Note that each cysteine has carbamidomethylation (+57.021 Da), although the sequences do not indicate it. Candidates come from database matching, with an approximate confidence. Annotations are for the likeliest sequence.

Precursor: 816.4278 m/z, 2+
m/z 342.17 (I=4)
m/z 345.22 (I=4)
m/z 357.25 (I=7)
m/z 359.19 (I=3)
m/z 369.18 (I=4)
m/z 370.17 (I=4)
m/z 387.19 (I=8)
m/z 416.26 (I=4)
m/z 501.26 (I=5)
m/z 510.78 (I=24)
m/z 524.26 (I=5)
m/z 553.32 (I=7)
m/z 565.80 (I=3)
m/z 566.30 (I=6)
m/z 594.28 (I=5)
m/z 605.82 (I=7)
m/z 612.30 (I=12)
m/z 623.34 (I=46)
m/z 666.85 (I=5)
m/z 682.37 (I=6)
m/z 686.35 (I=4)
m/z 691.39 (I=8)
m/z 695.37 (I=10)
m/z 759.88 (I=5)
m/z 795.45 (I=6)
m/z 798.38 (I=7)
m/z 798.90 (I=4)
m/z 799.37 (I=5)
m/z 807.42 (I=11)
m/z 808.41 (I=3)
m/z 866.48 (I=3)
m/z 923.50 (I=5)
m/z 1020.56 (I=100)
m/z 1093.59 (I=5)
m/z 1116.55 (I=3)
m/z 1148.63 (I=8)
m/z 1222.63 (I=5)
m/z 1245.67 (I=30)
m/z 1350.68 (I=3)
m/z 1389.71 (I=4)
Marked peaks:
mz,ion
345.22,y3+
359.19,a4+
369.18,b4-H2O+
370.17,int. GSPQ
387.19,b4+
416.26,y4+
510.78,y10++
553.32,y5+
565.80,y11-H2O++
566.30,y11-NH3++
594.28,b6-H2O+
612.30,b6+
623.34,y12++
666.85,y13++
682.37,y6+
686.35,y14-H2O++
695.37,y14++
759.88,y15++
795.45,y7+
807.42,parent-H2O++
866.48,y8+
923.50,y9+
1020.56,y10+
1148.63,y11+
1245.67,y12+
1389.71,y14+
Candidate sequences:
#1 LEGSPQPGALEHAVAR: 0.99
Modifications: none | Molecular formula: C70H114N22O23 | Mass error: -1.0 ppm | Cleavages seen: 13 of 15 | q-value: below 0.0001 | From protein: Non-ribosomal peptide synthase (MXAN_4598, Q1D3K7) | Neutral mass: 1630.841 Da | Order not shown by the fragments: V14-R16

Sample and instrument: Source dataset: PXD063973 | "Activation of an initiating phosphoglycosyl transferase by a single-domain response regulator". The sample was sourced from Myxococcus xanthus DK 1622. The sample: strain: DK1622 background; material: cells. The digestion used trypsin. MS/MS on Orbitrap Exploris 480, fragmentation by HCD.